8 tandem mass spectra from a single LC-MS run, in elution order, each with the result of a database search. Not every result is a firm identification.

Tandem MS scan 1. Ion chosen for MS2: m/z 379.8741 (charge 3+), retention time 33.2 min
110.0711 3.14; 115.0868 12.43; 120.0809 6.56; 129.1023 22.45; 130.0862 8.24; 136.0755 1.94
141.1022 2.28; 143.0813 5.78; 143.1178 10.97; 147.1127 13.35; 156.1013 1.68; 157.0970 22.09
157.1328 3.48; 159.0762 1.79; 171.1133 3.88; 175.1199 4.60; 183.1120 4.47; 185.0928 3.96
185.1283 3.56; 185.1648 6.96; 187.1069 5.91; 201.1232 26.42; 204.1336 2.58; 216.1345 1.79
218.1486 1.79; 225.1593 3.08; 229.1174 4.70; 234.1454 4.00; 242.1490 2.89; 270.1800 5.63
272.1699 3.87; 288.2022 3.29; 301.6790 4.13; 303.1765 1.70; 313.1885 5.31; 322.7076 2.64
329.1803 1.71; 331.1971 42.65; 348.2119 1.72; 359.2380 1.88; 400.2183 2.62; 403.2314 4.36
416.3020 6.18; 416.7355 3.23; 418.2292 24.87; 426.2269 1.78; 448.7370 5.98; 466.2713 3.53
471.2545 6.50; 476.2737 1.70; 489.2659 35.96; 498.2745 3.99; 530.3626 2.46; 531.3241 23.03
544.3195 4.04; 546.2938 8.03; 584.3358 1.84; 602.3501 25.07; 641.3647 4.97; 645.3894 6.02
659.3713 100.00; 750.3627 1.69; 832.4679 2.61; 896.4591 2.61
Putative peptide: no peptide assigned

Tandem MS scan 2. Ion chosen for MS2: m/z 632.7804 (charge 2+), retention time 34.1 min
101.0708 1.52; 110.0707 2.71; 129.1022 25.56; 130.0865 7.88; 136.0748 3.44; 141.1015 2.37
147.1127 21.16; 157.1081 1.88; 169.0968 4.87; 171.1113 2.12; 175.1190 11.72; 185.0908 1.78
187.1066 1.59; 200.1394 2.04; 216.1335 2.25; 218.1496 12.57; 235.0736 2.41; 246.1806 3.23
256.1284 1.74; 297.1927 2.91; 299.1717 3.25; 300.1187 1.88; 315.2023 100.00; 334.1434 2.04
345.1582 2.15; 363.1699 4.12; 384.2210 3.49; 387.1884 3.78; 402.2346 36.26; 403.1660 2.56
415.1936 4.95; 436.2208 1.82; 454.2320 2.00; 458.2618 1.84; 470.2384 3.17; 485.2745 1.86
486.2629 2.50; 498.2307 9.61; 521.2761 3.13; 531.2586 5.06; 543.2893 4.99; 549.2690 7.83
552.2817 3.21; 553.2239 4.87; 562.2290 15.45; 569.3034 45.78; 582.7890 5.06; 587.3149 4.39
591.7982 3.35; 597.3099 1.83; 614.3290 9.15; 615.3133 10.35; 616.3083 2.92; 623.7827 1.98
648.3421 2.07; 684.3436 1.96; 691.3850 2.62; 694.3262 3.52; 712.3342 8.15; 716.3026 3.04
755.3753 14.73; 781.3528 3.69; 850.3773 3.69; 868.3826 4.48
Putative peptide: KSM(ox)SVYC(triox)SPAK 0.90
Calculated monoisotopic mass: 1263.5475 Da | Share of listed intensity explained: 58% | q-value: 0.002
Fragment assignments:
101.0708 1.52 n/a; 110.0707 2.71 n/a; 129.1022 25.56 y1-H2O; 130.0865 7.88 y1-NH3; 136.0748 3.44 Y immonium; 141.1015 2.37 internal-PA-CO
147.1127 21.16 y1; 157.1081 1.88 n/a; 169.0968 4.87 internal-PA; 171.1113 2.12 n/a; 175.1190 11.72 n/a; 185.0908 1.78 internal-SP
187.1066 1.59 internal-SV; 200.1394 2.04 y2-H2O; 216.1335 2.25 b2; 218.1496 12.57 y2; 235.0736 2.41 internal-SM(ox); 246.1806 3.23 n/a
256.1284 1.74 internal-SPA; 297.1927 2.91 y3-H2O; 299.1717 3.25 b3-CH4SO; 300.1187 1.88 n/a; 315.2023 100.00 y3; 334.1434 2.04 internal-M(ox)SV
345.1582 2.15 b3-H2O; 363.1699 4.12 b3; 384.2210 3.49 y4-H2O; 387.1884 3.78 n/a; 402.2346 36.26 y4; 403.1660 2.56 n/a
415.1936 4.95 n/a; 436.2208 1.82 n/a; 454.2320 2.00 n/a; 458.2618 1.84 n/a; 470.2384 3.17 n/a; 485.2745 1.86 b5-CH4SO
486.2629 2.50 n/a; 498.2307 9.61 n/a; 521.2761 3.13 a5; 531.2586 5.06 b5-H2O; 543.2893 4.99 n/a; 549.2690 7.83 b5
552.2817 3.21 n/a; 553.2239 4.87 y5; 562.2290 15.45 n/a; 569.3034 45.78 n/a; 582.7890 5.06 n/a; 587.3149 4.39 n/a
591.7982 3.35 n/a; 597.3099 1.83 n/a; 614.3290 9.15 n/a; 615.3133 10.35 n/a; 616.3083 2.92 n/a; 623.7827 1.98 n/a
648.3421 2.07 n/a; 684.3436 1.96 n/a; 691.3850 2.62 n/a; 694.3262 3.52 b6-H2O; 712.3342 8.15 b6; 716.3026 3.04 n/a
755.3753 14.73 n/a; 781.3528 3.69 n/a; 850.3773 3.69 n/a; 868.3826 4.48 n/a

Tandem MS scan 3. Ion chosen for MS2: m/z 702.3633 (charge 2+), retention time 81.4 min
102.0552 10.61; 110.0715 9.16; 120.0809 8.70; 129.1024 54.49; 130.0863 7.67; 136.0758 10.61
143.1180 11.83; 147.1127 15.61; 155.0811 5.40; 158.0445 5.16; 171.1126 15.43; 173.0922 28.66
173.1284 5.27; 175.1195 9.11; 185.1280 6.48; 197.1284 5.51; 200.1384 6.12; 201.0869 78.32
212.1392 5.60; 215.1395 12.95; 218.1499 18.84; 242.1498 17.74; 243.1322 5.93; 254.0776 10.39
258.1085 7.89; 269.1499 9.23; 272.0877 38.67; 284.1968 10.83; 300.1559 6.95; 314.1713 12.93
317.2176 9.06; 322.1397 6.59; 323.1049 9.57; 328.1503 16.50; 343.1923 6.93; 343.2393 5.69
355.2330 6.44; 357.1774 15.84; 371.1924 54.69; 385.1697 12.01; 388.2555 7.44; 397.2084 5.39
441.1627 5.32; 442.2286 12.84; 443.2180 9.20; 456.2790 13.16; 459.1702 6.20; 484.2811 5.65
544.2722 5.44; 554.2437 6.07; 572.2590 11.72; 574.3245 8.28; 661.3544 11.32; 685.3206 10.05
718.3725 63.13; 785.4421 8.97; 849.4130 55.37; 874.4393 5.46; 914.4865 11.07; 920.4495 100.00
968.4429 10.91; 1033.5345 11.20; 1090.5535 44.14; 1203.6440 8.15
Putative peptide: AEIGIAMGSGT(fo)AVAK 0.70 / AEIGIAMGS(fo)GTAVAK 0.15
These differ only in where the modification sits.
Fragment assignments (first sequence):
102.0552 10.61 E immonium; 110.0715 9.16 n/a; 120.0809 8.70 n/a; 129.1024 54.49 y1-H2O; 130.0863 7.67 y1-NH3; 136.0758 10.61 n/a
143.1180 11.83 internal-IG-CO; 147.1127 15.61 y1; 155.0811 5.40 n/a; 158.0445 5.16 n/a; 171.1126 15.43 internal-IG; 173.0922 28.66 a2
173.1284 5.27 n/a; 175.1195 9.11 n/a; 185.1280 6.48 internal-IA; 197.1284 5.51 n/a; 200.1384 6.12 y2-H2O; 201.0869 78.32 b2
212.1392 5.60 n/a; 215.1395 12.95 internal-EI-CO; 218.1499 18.84 y2; 242.1498 17.74 internal-GIA; 243.1322 5.93 internal-EI; 254.0776 10.39 n/a
258.1085 7.89 internal-GT(fo)A; 269.1499 9.23 n/a; 272.0877 38.67 n/a; 284.1968 10.83 internal-IGI; 300.1559 6.95 internal-EIG; 314.1713 12.93 b3
317.2176 9.06 y3; 322.1397 6.59 n/a; 323.1049 9.57 n/a; 328.1503 16.50 n/a; 343.1923 6.93 n/a; 343.2393 5.69 n/a
355.2330 6.44 internal-IGIA; 357.1774 15.84 internal-GT(fo)AV; 371.1924 54.69 b4; 385.1697 12.01 n/a; 388.2555 7.44 y4; 397.2084 5.39 n/a
441.1627 5.32 n/a; 442.2286 12.84 n/a; 443.2180 9.20 n/a; 456.2790 13.16 a5; 459.1702 6.20 n/a; 484.2811 5.65 b5
544.2722 5.44 n/a; 554.2437 6.07 n/a; 572.2590 11.72 n/a; 574.3245 8.28 y6; 661.3544 11.32 y7; 685.3206 10.05 n/a
718.3725 63.13 y8; 785.4421 8.97 n/a; 849.4130 55.37 y9; 874.4393 5.46 n/a; 914.4865 11.07 n/a; 920.4495 100.00 y10
968.4429 10.91 n/a; 1033.5345 11.20 y11; 1090.5535 44.14 y12; 1203.6440 8.15 y13

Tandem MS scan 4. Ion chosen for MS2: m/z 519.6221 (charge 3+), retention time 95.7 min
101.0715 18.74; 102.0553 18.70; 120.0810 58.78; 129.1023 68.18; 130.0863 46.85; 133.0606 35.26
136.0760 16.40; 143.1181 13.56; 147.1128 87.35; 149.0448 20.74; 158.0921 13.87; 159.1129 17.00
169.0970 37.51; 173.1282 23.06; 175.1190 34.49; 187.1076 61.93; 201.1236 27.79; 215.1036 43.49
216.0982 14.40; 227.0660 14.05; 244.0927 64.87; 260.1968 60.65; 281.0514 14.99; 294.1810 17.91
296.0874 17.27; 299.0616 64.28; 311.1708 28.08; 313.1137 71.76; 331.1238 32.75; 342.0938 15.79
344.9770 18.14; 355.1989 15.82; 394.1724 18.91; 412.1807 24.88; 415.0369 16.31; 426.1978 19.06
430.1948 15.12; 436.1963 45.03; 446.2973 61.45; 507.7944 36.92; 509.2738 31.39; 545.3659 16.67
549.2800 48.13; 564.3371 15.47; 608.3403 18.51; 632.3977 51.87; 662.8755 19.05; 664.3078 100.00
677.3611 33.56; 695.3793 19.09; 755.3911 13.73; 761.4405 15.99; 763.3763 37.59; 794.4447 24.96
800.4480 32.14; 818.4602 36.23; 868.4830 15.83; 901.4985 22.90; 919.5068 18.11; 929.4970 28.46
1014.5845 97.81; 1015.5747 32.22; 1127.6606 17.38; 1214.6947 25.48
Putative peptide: VDQSILT(-h2o)GESVSVIK 0.65 / VDQS(-h2o)ILTGESVSVIK 0.15
These differ only in where the modification sits.
Fragment assignments (first sequence):
101.0715 18.74 Q immonium; 102.0553 18.70 E immonium; 120.0810 58.78 n/a; 129.1023 68.18 y1-H2O; 130.0863 46.85 y1-NH3; 133.0606 35.26 n/a
136.0760 16.40 n/a; 143.1181 13.56 n/a; 147.1128 87.35 y1; 149.0448 20.74 n/a; 158.0921 13.87 n/a; 159.1129 17.00 n/a
169.0970 37.51 n/a; 173.1282 23.06 n/a; 175.1190 34.49 n/a; 187.1076 61.93 a2; 201.1236 27.79 n/a; 215.1036 43.49 b2
216.0982 14.40 n/a; 227.0660 14.05 n/a; 244.0927 64.87 n/a; 260.1968 60.65 y2; 281.0514 14.99 n/a; 294.1810 17.91 n/a
296.0874 17.27 n/a; 299.0616 64.28 n/a; 311.1708 28.08 n/a; 313.1137 71.76 internal-DQS-H2O; 331.1238 32.75 internal-DQS; 342.0938 15.79 n/a
344.9770 18.14 n/a; 355.1989 15.82 n/a; 394.1724 18.91 n/a; 412.1807 24.88 b4-H2O; 415.0369 16.31 n/a; 426.1978 19.06 n/a
430.1948 15.12 b4; 436.1963 45.03 n/a; 446.2973 61.45 y4; 507.7944 36.92 y10 2+; 509.2738 31.39 n/a; 545.3659 16.67 y5
549.2800 48.13 n/a; 564.3371 15.47 y11 2+; 608.3403 18.51 n/a; 632.3977 51.87 y6; 662.8755 19.05 y13-H2O 2+; 664.3078 100.00 n/a
677.3611 33.56 n/a; 695.3793 19.09 n/a; 755.3911 13.73 n/a; 761.4405 15.99 y7; 763.3763 37.59 n/a; 794.4447 24.96 n/a
800.4480 32.14 y8-H2O; 818.4602 36.23 y8; 868.4830 15.83 n/a; 901.4985 22.90 y9; 919.5068 18.11 n/a; 929.4970 28.46 n/a
1014.5845 97.81 y10; 1015.5747 32.22 n/a; 1127.6606 17.38 y11; 1214.6947 25.48 y12

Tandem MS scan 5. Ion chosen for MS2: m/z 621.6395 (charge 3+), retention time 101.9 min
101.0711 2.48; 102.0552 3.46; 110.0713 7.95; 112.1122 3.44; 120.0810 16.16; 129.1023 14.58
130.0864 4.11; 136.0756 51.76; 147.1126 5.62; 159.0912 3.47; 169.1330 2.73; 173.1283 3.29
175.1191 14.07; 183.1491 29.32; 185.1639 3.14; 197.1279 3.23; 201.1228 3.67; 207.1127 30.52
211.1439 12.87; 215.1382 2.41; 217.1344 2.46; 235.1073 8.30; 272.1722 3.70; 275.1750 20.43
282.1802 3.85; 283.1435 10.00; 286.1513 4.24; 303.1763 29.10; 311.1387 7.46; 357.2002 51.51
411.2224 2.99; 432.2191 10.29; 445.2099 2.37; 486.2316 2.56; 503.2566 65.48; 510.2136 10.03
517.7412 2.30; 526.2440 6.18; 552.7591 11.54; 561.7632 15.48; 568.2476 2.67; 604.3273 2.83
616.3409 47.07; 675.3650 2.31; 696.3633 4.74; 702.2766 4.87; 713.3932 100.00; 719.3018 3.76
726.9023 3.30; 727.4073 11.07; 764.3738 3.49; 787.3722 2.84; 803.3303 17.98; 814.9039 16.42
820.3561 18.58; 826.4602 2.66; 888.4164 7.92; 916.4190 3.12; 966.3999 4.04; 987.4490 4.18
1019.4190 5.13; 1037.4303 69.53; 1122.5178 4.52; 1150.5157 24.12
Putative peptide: AYTGREFD(-h2o)DLPLAEQR 0.35 / AYTGREFDD(-h2o)LPLAEQR 0.35 / AYTGRE(-h2o)FDDLPLAEQR 0.10
These differ only in where the modification sits.
Fragment assignments (first sequence):
101.0711 2.48 Q immonium; 102.0552 3.46 E immonium; 110.0713 7.95 n/a; 112.1122 3.44 n/a; 120.0810 16.16 F immonium; 129.1023 14.58 n/a
130.0864 4.11 n/a; 136.0756 51.76 Y immonium; 147.1126 5.62 n/a; 159.0912 3.47 n/a; 169.1330 2.73 n/a; 173.1283 3.29 n/a
175.1191 14.07 y1; 183.1491 29.32 internal-LP-CO; 185.1639 3.14 n/a; 197.1279 3.23 n/a; 201.1228 3.67 n/a; 207.1127 30.52 a2
211.1439 12.87 internal-LP; 215.1382 2.41 n/a; 217.1344 2.46 n/a; 235.1073 8.30 b2; 272.1722 3.70 n/a; 275.1750 20.43 n/a
282.1802 3.85 internal-PLA; 283.1435 10.00 n/a; 286.1513 4.24 y2-NH3; 303.1763 29.10 y2; 311.1387 7.46 n/a; 357.2002 51.51 y6 2+
411.2224 2.99 internal-PLAE; 432.2191 10.29 y3; 445.2099 2.37 n/a; 486.2316 2.56 y4-NH3; 503.2566 65.48 y4; 510.2136 10.03 b9-H2O 2+
517.7412 2.30 n/a; 526.2440 6.18 n/a; 552.7591 11.54 n/a; 561.7632 15.48 n/a; 568.2476 2.67 n/a; 604.3273 2.83 n/a
616.3409 47.07 y5; 675.3650 2.31 n/a; 696.3633 4.74 y6-NH3; 702.2766 4.87 n/a; 713.3932 100.00 y6; 719.3018 3.76 n/a
726.9023 3.30 n/a; 727.4073 11.07 n/a; 764.3738 3.49 y13 2+; 787.3722 2.84 n/a; 803.3303 17.98 n/a; 814.9039 16.42 y14 2+
820.3561 18.58 n/a; 826.4602 2.66 n/a; 888.4164 7.92 n/a; 916.4190 3.12 n/a; 966.3999 4.04 n/a; 987.4490 4.18 n/a
1019.4190 5.13 b9-H2O; 1037.4303 69.53 b9; 1122.5178 4.52 a10; 1150.5157 24.12 b10

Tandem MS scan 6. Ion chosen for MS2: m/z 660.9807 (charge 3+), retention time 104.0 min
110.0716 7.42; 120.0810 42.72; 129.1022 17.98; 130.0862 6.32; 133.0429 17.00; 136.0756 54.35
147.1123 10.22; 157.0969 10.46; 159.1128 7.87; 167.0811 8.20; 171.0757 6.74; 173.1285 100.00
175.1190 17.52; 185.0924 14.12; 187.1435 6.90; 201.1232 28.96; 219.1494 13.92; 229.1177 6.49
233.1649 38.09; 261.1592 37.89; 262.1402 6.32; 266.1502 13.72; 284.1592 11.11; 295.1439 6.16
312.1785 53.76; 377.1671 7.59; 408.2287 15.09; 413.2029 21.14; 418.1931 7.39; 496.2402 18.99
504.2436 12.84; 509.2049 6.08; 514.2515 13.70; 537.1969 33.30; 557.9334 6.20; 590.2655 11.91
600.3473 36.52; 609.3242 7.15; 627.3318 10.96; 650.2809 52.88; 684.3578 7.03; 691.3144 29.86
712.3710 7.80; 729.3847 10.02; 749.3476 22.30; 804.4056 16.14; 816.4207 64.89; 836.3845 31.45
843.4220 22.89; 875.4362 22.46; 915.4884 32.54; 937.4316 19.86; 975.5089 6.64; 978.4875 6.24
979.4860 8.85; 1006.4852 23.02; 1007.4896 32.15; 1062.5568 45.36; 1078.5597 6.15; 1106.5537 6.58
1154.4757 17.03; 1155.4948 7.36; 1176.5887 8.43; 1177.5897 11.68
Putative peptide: SLPSVETLGC(cam)TSVIC(cam)S(fo)DK 0.85 / SLPSEVTLGC(cam)TSVIC(cam)S(fo)DK 0.05
The peaks leave doubt about the order of one residue pair.
Calculated monoisotopic mass: 1979.9180 Da | Share of listed intensity explained: 35% | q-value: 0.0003
Fragment assignments (first sequence):
110.0716 7.42 n/a; 120.0810 42.72 n/a; 129.1022 17.98 y1-H2O; 130.0862 6.32 y1-NH3; 133.0429 17.00 C(cam) immonium; 136.0756 54.35 n/a
147.1123 10.22 y1; 157.0969 10.46 n/a; 159.1128 7.87 n/a; 167.0811 8.20 n/a; 171.0757 6.74 n/a; 173.1285 100.00 a2
175.1190 17.52 n/a; 185.0924 14.12 n/a; 187.1435 6.90 n/a; 201.1232 28.96 b2; 219.1494 13.92 n/a; 229.1177 6.49 n/a
233.1649 38.09 n/a; 261.1592 37.89 n/a; 262.1402 6.32 y2; 266.1502 13.72 internal-PSV-H2O; 284.1592 11.11 internal-PSV; 295.1439 6.16 n/a
312.1785 53.76 n/a; 377.1671 7.59 y3; 408.2287 15.09 n/a; 413.2029 21.14 internal-PSVE; 418.1931 7.39 n/a; 496.2402 18.99 n/a
504.2436 12.84 n/a; 509.2049 6.08 n/a; 514.2515 13.70 internal-PSVET; 537.1969 33.30 y4; 557.9334 6.20 n/a; 590.2655 11.91 n/a
600.3473 36.52 n/a; 609.3242 7.15 n/a; 627.3318 10.96 internal-PSVETL; 650.2809 52.88 y5; 684.3578 7.03 n/a; 691.3144 29.86 n/a
712.3710 7.80 n/a; 729.3847 10.02 n/a; 749.3476 22.30 y6; 804.4056 16.14 n/a; 816.4207 64.89 n/a; 836.3845 31.45 y7
843.4220 22.89 n/a; 875.4362 22.46 n/a; 915.4884 32.54 n/a; 937.4316 19.86 y8; 975.5089 6.64 n/a; 978.4875 6.24 n/a
979.4860 8.85 n/a; 1006.4852 23.02 n/a; 1007.4896 32.15 n/a; 1062.5568 45.36 n/a; 1078.5597 6.15 n/a; 1106.5537 6.58 n/a
1154.4757 17.03 y10; 1155.4948 7.36 n/a; 1176.5887 8.43 n/a; 1177.5897 11.68 n/a

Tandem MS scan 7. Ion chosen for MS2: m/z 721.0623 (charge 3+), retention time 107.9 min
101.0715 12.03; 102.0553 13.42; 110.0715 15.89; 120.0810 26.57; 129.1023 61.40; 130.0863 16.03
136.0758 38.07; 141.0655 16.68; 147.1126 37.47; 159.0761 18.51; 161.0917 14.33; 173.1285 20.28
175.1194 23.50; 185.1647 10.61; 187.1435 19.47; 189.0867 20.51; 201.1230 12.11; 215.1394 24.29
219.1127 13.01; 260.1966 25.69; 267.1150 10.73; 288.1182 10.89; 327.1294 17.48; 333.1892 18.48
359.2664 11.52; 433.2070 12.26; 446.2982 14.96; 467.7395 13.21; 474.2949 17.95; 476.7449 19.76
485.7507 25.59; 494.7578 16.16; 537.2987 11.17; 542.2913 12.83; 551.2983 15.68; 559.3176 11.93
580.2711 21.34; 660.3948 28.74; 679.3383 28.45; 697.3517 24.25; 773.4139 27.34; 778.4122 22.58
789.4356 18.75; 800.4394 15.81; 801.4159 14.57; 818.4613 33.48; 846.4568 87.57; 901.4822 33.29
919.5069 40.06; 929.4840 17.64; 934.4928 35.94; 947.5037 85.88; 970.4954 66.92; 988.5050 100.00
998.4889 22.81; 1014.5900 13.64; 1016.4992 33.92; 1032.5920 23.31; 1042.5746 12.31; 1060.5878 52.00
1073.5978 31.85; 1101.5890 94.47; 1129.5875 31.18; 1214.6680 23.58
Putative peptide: STTLRVDQSILTGES(fo)VSVIK 0.55 / STTLRVDQSILTGESVS(fo)VIK 0.35
These differ only in where the modification sits.
Fragment assignments (first sequence):
101.0715 12.03 Q immonium; 102.0553 13.42 E immonium; 110.0715 15.89 n/a; 120.0810 26.57 n/a; 129.1023 61.40 y1-H2O; 130.0863 16.03 y1-NH3
136.0758 38.07 n/a; 141.0655 16.68 internal-TG-H2O; 147.1126 37.47 y1; 159.0761 18.51 internal-TG; 161.0917 14.33 a2; 173.1285 20.28 internal-SI-CO
175.1194 23.50 n/a; 185.1647 10.61 n/a; 187.1435 19.47 n/a; 189.0867 20.51 b2; 201.1230 12.11 internal-SI; 215.1394 24.29 y4-NH3 2+
219.1127 13.01 n/a; 260.1966 25.69 y2; 267.1150 10.73 n/a; 288.1182 10.89 internal-TGE; 327.1294 17.48 n/a; 333.1892 18.48 n/a
359.2664 11.52 y3; 433.2070 12.26 n/a; 446.2982 14.96 y4; 467.7395 13.21 n/a; 474.2949 17.95 n/a; 476.7449 19.76 n/a
485.7507 25.59 b9-H2O 2+; 494.7578 16.16 b9 2+; 537.2987 11.17 n/a; 542.2913 12.83 b5-NH3; 551.2983 15.68 b10 2+; 559.3176 11.93 b5
580.2711 21.34 n/a; 660.3948 28.74 y6; 679.3383 28.45 n/a; 697.3517 24.25 n/a; 773.4139 27.34 b7; 778.4122 22.58 n/a
789.4356 18.75 y7; 800.4394 15.81 n/a; 801.4159 14.57 n/a; 818.4613 33.48 n/a; 846.4568 87.57 y8; 901.4822 33.29 n/a
919.5069 40.06 n/a; 929.4840 17.64 n/a; 934.4928 35.94 n/a; 947.5037 85.88 y9; 970.4954 66.92 b9-H2O; 988.5050 100.00 b9
998.4889 22.81 n/a; 1014.5900 13.64 n/a; 1016.4992 33.92 n/a; 1032.5920 23.31 n/a; 1042.5746 12.31 y10-H2O; 1060.5878 52.00 y10
1073.5978 31.85 a10; 1101.5890 94.47 b10; 1129.5875 31.18 n/a; 1214.6680 23.58 b11

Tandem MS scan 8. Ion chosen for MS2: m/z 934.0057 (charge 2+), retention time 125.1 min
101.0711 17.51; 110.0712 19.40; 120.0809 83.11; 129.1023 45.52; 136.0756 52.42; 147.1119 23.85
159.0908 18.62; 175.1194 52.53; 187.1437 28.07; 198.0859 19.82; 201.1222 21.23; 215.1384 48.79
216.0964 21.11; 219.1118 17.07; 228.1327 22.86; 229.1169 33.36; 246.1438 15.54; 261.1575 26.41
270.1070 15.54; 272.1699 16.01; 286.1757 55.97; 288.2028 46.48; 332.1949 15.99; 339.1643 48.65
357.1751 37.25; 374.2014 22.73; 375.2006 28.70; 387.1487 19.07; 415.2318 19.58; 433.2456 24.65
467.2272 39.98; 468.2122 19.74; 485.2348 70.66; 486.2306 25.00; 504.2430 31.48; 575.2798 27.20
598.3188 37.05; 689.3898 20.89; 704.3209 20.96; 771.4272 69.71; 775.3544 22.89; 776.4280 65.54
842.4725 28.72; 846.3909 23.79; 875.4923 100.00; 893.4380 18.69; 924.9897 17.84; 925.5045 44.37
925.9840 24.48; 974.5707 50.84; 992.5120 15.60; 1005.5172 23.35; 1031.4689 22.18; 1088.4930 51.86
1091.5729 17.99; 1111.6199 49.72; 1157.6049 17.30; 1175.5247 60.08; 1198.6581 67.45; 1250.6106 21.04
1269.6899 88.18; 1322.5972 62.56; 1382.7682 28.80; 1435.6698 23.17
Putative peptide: (fo)-LSQQIASHVVSTATQLR 0.80 / LS(fo)QQIASHVVSTATQLR 0.05
These differ only in where the modification sits.
Fragment assignments (first sequence):
101.0711 17.51 Q immonium; 110.0712 19.40 H immonium; 120.0809 83.11 n/a; 129.1023 45.52 n/a; 136.0756 52.42 n/a; 147.1119 23.85 n/a
159.0908 18.62 n/a; 175.1194 52.53 y1; 187.1437 28.07 n/a; 198.0859 19.82 internal-SQ-H2O; 201.1222 21.23 a2; 215.1384 48.79 n/a
216.0964 21.11 internal-SQ; 219.1118 17.07 n/a; 228.1327 22.86 n/a; 229.1169 33.36 b2; 246.1438 15.54 n/a; 261.1575 26.41 n/a
270.1070 15.54 n/a; 272.1699 16.01 n/a; 286.1757 55.97 internal-VVS; 288.2028 46.48 y2; 332.1949 15.99 n/a; 339.1643 48.65 b3-H2O
357.1751 37.25 b3; 374.2014 22.73 n/a; 375.2006 28.70 n/a; 387.1487 19.07 n/a; 415.2318 19.58 n/a; 433.2456 24.65 n/a
467.2272 39.98 b4-H2O; 468.2122 19.74 b4-NH3; 485.2348 70.66 b4; 486.2306 25.00 n/a; 504.2430 31.48 n/a; 575.2798 27.20 n/a
598.3188 37.05 b5; 689.3898 20.89 y6; 704.3209 20.96 n/a; 771.4272 69.71 n/a; 775.3544 22.89 n/a; 776.4280 65.54 y7
842.4725 28.72 n/a; 846.3909 23.79 n/a; 875.4923 100.00 y8; 893.4380 18.69 b8; 924.9897 17.84 precursor-H2O 2+; 925.5045 44.37 precursor-NH3 2+
925.9840 24.48 n/a; 974.5707 50.84 y9; 992.5120 15.60 b9; 1005.5172 23.35 n/a; 1031.4689 22.18 n/a; 1088.4930 51.86 n/a
1091.5729 17.99 b10; 1111.6199 49.72 y10; 1157.6049 17.30 n/a; 1175.5247 60.08 n/a; 1198.6581 67.45 y11; 1250.6106 21.04 n/a
1269.6899 88.18 y12; 1322.5972 62.56 n/a; 1382.7682 28.80 y13; 1435.6698 23.17 n/a

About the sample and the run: Species: Mus musculus. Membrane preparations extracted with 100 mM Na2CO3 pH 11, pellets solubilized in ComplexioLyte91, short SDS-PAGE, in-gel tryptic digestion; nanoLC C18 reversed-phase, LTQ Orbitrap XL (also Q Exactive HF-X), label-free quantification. Sample details: genotype: wild type; material: skeletal muscle; extract: integral membrane fraction (carbonate-extracted); time: adult. The protease used was trypsin.